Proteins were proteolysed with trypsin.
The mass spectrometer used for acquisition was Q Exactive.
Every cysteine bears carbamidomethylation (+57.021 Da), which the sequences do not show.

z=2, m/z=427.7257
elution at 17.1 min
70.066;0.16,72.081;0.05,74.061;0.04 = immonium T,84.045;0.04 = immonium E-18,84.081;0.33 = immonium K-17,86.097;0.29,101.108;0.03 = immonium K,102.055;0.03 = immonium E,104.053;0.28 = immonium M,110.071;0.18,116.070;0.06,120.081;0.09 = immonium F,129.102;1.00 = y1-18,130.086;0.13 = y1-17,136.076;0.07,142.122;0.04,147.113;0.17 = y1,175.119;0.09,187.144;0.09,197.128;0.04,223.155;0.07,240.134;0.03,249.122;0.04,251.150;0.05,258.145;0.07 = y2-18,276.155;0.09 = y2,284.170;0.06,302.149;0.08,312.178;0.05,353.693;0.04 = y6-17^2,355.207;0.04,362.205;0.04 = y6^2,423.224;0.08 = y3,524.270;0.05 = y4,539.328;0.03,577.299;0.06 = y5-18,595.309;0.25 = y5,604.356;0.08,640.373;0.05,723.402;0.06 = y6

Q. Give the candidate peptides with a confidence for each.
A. MKATFEK (confidence 0.99)

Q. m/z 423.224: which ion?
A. m/z 423.224 is labelled y3, which refers to the last 3 residues (FEK), charge 1+.